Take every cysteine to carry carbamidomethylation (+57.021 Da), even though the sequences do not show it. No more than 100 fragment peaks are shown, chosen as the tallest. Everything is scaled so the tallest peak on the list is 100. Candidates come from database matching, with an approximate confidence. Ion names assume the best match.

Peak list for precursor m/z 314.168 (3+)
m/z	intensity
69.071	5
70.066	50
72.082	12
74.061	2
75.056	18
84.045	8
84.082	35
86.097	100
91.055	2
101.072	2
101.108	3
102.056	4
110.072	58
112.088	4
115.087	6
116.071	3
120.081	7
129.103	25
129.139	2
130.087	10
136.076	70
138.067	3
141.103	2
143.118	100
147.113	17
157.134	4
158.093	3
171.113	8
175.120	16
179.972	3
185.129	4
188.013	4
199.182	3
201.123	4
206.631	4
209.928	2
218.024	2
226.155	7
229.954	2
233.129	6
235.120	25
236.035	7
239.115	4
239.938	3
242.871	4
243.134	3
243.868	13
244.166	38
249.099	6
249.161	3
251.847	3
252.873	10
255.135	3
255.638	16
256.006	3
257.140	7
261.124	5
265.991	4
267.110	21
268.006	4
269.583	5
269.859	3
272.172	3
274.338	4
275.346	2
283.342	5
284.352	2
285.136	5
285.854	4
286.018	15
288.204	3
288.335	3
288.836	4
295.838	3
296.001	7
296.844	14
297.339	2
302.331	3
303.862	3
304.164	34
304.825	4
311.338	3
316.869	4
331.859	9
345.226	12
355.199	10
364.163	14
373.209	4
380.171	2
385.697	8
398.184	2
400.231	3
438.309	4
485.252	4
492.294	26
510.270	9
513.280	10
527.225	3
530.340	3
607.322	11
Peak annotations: 147.11 y1 +K | 74.06 y1 2+ | 244.17 y2 +P | 373.21 y3 +E | 510.27 y4 +H | 255.64 y4 2+ | 607.32 y5 +P | 304.16 y5 2+ | 385.70 y6 2+ +Y | 171.11 b2 +GI | 129.10 y1-H2O | 130.09 y1-NH3 | 226.16 y2-H2O | 355.20 y3-H2O | 143.12 a2 | 233.13 internal-YP-CO | 235.12 internal-PH | 239.12 internal-HE-CO | 249.10 internal-HE-H2O | 261.12 internal-YP | 267.11 internal-HE | 364.16 internal-PHE | 398.18 internal-YPH | 527.23 internal-YPHE | 70.07 imm P | 84.05 imm E-H2O | 84.08 imm K-NH3 | 86.10 imm L/I | 101.11 imm K | 102.06 imm E | 110.07 imm H | 136.08 imm Y
Match: GIYPHEPK
Match confidence: 99%
Next best: none
Molecular formula: C44H65N11O12 | Calculated monoisotopic mass: 939.4814 Da | Backbone bonds with an ion: 6 of 7 | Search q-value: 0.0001 | Species: Homo sapiens | Residues the ladder does not order: G1-I2

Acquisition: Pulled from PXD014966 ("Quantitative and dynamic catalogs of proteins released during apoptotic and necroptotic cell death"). Biological source: Homo sapiens. The sample: time: 7 h; method: label-free. Proteolysis: trypsin. The data were collected using HCD fragmentation.